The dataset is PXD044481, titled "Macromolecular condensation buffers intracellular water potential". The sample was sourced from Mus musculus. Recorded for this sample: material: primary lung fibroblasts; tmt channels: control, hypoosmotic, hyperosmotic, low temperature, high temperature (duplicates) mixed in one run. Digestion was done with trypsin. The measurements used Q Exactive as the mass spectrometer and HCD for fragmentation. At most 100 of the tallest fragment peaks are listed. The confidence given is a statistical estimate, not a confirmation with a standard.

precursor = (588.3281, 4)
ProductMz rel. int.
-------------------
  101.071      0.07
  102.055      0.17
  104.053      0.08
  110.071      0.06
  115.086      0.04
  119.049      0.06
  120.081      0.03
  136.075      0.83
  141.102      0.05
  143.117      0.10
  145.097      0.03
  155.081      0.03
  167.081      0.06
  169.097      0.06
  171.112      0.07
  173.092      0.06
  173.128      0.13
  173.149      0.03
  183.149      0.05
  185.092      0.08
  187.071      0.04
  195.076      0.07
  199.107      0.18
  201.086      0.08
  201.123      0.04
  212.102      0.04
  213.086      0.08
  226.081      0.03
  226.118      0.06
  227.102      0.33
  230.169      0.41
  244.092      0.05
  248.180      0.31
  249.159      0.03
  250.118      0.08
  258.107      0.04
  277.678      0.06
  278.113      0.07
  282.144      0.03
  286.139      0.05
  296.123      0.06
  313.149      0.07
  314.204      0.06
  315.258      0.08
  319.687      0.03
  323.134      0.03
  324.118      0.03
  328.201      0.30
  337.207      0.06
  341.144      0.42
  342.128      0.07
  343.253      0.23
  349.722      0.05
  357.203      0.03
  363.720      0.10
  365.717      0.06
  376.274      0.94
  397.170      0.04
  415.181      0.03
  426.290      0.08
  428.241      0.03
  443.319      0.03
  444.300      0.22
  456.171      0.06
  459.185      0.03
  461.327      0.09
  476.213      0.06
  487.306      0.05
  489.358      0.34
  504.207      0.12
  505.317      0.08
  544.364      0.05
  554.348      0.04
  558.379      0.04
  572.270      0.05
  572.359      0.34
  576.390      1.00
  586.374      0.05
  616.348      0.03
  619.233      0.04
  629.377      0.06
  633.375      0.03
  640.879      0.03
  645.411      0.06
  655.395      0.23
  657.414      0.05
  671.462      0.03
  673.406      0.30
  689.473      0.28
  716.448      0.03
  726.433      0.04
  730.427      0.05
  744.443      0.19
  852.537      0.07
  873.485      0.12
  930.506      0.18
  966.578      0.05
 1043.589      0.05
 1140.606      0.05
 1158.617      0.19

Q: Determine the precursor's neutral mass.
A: That works out to 2349.283 Da: (m/z − 1.00728) × 4.

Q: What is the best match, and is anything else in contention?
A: [+229.1629]-ITQTAEGLDPENYLSIK[+229.1629]
Certainty: 0.99
Runners-up: none close

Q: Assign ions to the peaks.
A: 376.274 y1 | 489.358 y2 | 576.390 y3 | 689.473 y4 | 852.537 y5 | 966.578 y6 | 343.253 b1 | 444.300 b2 | 572.359 b3 | 673.406 b4 | 744.443 b5 | 873.485 b6 | 930.506 b7 | 1043.589 b8 | 1158.617 b9 | 558.379 y3-H2O | 671.462 y4-H2O | 426.290 b2-H2O | 554.348 b3-H2O | 655.395 b4-H2O | 726.433 b5-H2O | 1140.606 b9-H2O | 315.258 a1 | 544.364 a3 | 645.411 a4 | 716.448 a5 | 143.117 int. GL-CO | 145.097 int. TA-CO | 155.081 int. TA-H2O | 171.112 int. GL | 173.092 int. TA | 173.128 int. LS-CO | 185.092 int. DP-CO | 187.071 int. EG | 199.107 int. PE-CO | 201.086 int. AE | 201.123 int. LS | 213.086 int. DP | 226.081 int. EN-H2O | 227.102 int. PE | 244.092 int. EN | 250.118 int. NY-CO | 258.107 int. AEG | 278.113 int. NY | 286.139 int. GLD | 314.204 int. LSI | 323.134 int. PEN-H2O | 324.118 int. DPE-H2O | 341.144 int. PEN | 342.128 int. DPE | 415.181 int. EGLD | 456.171 int. DPEN | 504.207 int. PENY | 101.071 immonium Q | 102.055 immonium E | 136.075 immonium Y | 230.169 whole tag

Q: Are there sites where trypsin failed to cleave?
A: None.